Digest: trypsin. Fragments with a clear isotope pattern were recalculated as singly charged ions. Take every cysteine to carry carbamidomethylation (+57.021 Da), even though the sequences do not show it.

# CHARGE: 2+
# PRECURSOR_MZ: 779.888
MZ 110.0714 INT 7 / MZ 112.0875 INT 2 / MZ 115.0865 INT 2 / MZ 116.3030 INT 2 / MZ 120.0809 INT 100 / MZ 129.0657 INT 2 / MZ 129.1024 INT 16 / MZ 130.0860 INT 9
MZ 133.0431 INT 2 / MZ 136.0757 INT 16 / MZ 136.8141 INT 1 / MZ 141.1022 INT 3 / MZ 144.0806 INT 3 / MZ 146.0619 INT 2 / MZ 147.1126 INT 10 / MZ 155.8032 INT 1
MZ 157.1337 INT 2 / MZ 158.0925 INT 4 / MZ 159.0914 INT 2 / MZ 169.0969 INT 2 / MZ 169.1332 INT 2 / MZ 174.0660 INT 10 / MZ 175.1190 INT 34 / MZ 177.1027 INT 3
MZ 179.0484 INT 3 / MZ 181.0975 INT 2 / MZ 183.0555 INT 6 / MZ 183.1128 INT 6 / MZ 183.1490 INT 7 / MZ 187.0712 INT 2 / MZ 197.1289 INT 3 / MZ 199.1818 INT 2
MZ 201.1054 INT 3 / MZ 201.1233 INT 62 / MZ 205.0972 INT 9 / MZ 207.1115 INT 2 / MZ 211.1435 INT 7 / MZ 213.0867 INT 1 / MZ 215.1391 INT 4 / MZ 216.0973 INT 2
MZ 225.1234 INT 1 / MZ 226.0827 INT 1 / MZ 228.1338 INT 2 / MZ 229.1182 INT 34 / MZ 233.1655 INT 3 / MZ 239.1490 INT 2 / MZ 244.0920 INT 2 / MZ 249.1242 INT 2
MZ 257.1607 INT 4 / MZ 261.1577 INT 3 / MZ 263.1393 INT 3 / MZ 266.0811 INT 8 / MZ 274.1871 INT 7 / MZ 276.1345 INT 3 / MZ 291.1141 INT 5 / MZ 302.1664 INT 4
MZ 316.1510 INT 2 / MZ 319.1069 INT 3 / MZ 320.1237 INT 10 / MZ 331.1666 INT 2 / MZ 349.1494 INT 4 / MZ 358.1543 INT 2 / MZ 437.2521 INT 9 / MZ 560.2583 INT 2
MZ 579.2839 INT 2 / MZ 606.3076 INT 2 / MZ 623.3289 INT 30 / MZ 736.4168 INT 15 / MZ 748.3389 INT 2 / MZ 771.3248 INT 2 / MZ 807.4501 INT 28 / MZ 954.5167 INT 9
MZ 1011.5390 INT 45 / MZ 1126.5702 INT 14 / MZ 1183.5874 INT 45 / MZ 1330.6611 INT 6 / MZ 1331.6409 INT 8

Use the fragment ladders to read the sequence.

Precursor neutral mass is 1557.761 Da (m/z 779.888, charge state 2+).

Starting from water plus a proton (19.018), the y series reads from the C-terminus:
y1 175.1190: +156.1012 = R
y2 274.1871: +99.0681 = V
y3 437.2521: +163.0650 = Y
y4 623.3289: +186.0768 = W
y5 736.4168: +113.0879 = L/I
y6 807.4501: +71.0333 = A
y7 954.5167: +147.0666 = F
y8 1011.5390: +57.0223 = G
y9 1126.5702: +115.0312 = D
y10 1183.5874: +57.0172 = G
y11 1330.6611: +147.0737 = F
Gap from the last y ion to MH+: 228.11 = a gap consistent with D + L/I, or E + V, or M + P

Partial sequence: [gap 228.11]FGDGFALWYVR. I and L are not distinguished.

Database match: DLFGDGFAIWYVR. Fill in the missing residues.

DL accounts for the 228.11 gap (calc. 228.111).
Whole peptide: calculated 1557.762 Da, measured 1557.761.

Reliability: 0.99
Assignments: [(175.12, "y1"), (274.19, "y2"), (437.25, "y3"), (623.33, "y4"), (736.42, "y5"), (807.45, "y6"), (954.52, "y7"), (1011.54, "y8"), (1126.57, "y9"), (1183.59, "y10"), (1330.66, "y11"), (229.12, "b2"), (158.09, "y1-NH3"), (257.16, "y2-NH3"), (606.31, "y4-NH3"), (201.12, "a2"), (177.10, "int FG-CO"), (205.10, "int FG"), (233.17, "int LF-CO"), (261.16, "int LF"), (263.14, "int YV"), (276.13, "int GFA"), (320.12, "int FGD"), (112.09, "immonium R-NH3"), (120.08, "immonium F"), (136.08, "immonium Y"), (159.09, "immonium W")]